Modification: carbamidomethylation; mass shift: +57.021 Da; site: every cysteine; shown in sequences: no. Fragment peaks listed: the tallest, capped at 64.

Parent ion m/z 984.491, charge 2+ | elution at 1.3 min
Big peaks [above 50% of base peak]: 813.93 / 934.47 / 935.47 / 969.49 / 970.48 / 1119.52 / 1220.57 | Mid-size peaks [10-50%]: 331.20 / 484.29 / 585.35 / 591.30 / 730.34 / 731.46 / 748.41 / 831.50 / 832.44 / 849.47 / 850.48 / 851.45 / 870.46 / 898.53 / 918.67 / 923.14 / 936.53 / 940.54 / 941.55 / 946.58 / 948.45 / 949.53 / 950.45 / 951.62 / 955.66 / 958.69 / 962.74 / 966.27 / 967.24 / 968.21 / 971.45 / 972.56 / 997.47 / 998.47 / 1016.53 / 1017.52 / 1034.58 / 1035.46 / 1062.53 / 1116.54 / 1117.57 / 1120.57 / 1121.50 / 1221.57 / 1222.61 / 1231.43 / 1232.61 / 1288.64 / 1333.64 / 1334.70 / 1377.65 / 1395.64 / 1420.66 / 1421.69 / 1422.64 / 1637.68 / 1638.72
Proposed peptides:
1. FTGE(me)VSLTGQPFVMEPSK - 65%
Neutral mass: 1966.967 Da
Fragment annotation: 331.20 y3 | 591.30 y5 | 730.34 b7-H2O | 748.41 b7 | 831.50 b8-H2O | 849.47 b8 | 934.47 y8 | 935.47 y8 isotope | 1016.53 b10-H2O | 1034.58 b10 | 1035.46 b10 isotope | 1062.53 y9 | 1119.52 y10 | 1120.57 y10 isotope | 1220.57 y11 | 1221.57 y11 isotope | 1333.64 y12 | 1334.70 y12 isotope | 1377.65 b13 | 1420.66 y13 | 1421.69 y13 isotope | 1637.68 b15

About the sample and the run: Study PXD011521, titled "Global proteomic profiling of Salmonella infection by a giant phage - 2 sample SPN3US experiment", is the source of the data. The study profiles the proteome of Salmonella enterica serovar Typhimurium cells infected with the giant phage SPN3US. It compares them with an uninfected culture at 20 minutes post infection. Each sample's gel lane was cut into six slices that were analysed separately. Protease: trypsin. These spectra were measured on LTQ Orbitrap Velos. Fragment m/z values are accurate only to about 0.5.